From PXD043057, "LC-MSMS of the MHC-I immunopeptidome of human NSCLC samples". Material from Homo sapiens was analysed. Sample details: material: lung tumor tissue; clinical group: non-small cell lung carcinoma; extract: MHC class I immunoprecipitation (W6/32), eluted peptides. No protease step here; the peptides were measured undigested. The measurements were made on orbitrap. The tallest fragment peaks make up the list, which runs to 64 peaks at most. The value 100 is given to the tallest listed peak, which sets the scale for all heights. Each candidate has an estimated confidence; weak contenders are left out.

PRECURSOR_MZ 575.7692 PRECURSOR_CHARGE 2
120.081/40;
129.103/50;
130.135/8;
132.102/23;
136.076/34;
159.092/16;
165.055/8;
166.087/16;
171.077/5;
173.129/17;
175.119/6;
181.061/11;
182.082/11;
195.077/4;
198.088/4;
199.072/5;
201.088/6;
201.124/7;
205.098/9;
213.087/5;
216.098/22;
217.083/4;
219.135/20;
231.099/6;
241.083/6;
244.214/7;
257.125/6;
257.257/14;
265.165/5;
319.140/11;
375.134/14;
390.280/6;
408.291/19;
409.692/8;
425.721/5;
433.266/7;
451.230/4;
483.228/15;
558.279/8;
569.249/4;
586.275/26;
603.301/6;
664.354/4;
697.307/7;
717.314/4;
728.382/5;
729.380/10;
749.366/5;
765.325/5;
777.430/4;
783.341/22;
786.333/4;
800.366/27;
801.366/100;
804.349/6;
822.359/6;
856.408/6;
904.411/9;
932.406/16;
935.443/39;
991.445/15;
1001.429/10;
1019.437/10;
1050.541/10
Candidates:
- SQWRQDMSI - 0.99
Mods: none | Share of listed intensity explained: 42% | Cleavages seen: 6 of 8 | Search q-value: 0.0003 | Protein's organism: Homo sapiens | Measured neutral mass: 1149.524 Da | Order not fixed by the main ion series: S1-Q2, Q5-D6
Peak assignments:
120.081/40 <n/a>;
129.103/50 <n/a>;
130.135/8 <n/a>;
132.102/23 <y1+>;
136.076/34 <n/a>;
159.092/16 <imm W>;
165.055/8 <n/a>;
166.087/16 <n/a>;
171.077/5 <n/a>;
173.129/17 <n/a>;
175.119/6 <n/a>;
181.061/11 <n/a>;
182.082/11 <n/a>;
195.077/4 <n/a>;
198.088/4 <b2-H2O+>;
199.072/5 <b2-NH3+>;
201.088/6 <n/a>;
201.124/7 <y2-H2O+>;
205.098/9 <n/a>;
213.087/5 <n/a>;
216.098/22 <b2+>;
217.083/4 <n/a>;
219.135/20 <y2+>;
231.099/6 <n/a>;
241.083/6 <n/a>;
244.214/7 <n/a>;
257.125/6 <n/a>;
257.257/14 <n/a>;
265.165/5 <n/a>;
319.140/11 <n/a>;
375.134/14 <internal QDM>;
390.280/6 <n/a>;
408.291/19 <n/a>;
409.692/8 <n/a>;
425.721/5 <n/a>;
433.266/7 <n/a>;
451.230/4 <n/a>;
483.228/15 <n/a>;
558.279/8 <b4+>;
569.249/4 <n/a>;
586.275/26 <internal WRQD>;
603.301/6 <n/a>;
664.354/4 <n/a>;
697.307/7 <n/a>;
717.314/4 <n/a>;
728.382/5 <n/a>;
729.380/10 <n/a>;
749.366/5 <y6+>;
765.325/5 <n/a>;
777.430/4 <n/a>;
783.341/22 <n/a>;
786.333/4 <n/a>;
800.366/27 <n/a>;
801.366/100 <b6+>;
804.349/6 <n/a>;
822.359/6 <n/a>;
856.408/6 <n/a>;
904.411/9 <a7+>;
932.406/16 <b7+>;
935.443/39 <y7+>;
991.445/15 <a8+>;
1001.429/10 <b8-H2O+>;
1019.437/10 <b8+>;
1050.541/10 <n/a>